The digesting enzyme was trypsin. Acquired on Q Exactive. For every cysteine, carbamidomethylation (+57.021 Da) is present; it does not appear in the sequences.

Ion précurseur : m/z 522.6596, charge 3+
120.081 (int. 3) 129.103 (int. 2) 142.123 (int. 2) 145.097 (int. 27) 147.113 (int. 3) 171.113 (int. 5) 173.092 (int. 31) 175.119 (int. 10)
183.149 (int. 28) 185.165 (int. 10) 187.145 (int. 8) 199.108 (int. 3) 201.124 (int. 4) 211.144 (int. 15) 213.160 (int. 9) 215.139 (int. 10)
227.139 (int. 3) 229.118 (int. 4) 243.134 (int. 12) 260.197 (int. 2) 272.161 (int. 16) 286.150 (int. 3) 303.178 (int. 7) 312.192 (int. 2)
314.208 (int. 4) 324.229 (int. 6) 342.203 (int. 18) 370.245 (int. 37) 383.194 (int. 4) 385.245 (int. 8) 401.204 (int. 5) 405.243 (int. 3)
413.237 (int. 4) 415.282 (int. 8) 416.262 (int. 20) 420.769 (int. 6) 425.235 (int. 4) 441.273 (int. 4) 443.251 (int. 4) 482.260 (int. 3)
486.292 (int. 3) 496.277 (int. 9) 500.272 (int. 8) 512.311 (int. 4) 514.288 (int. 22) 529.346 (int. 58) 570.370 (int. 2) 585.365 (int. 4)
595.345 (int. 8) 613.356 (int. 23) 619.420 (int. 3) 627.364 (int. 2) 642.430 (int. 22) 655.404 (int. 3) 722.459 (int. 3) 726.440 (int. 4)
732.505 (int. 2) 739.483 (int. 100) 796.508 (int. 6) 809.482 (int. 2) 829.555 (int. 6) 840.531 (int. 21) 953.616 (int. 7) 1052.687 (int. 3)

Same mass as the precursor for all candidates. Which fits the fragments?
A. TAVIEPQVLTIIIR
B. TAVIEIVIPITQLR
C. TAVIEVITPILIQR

Answer: C

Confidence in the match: firm
What each peak is: [(145.097, "a2+"), (171.113, "internal AV"), (173.092, "b2+"), (175.119, "y1+"), (183.149, "internal PI-CO"), (185.165, "internal VI-CO"), (187.145, "internal IT-CO"), (199.108, "internal TP"), (201.124, "internal EV-CO"), (211.144, "internal PI"), (213.160, "internal VI"), (215.139, "internal IT"), (229.118, "internal EV"), (243.134, "internal IE"), (272.161, "b3+"), (286.150, "y2-NH3+"), (303.178, "y2+"), (312.192, "internal ITP"), (314.208, "internal VIT"), (324.229, "internal PIL"), (342.203, "internal VIE"), (370.245, "y6++"), (385.245, "b4+"), (413.237, "internal AVIE"), (416.262, "y3+"), (420.769, "y7++"), (441.273, "internal VIEV"), (443.251, "internal EVIT"), (486.292, "a5+"), (496.277, "b5-H2O+"), (514.288, "b5+"), (529.346, "y4+"), (585.365, "a6+"), (595.345, "b6-H2O+"), (613.356, "b6+"), (642.430, "y5+"), (722.459, "y6-NH3+"), (726.440, "b7+"), (739.483, "y6+"), (809.482, "b8-H2O+"), (840.531, "y7+"), (953.616, "y8+"), (1052.687, "y9+")]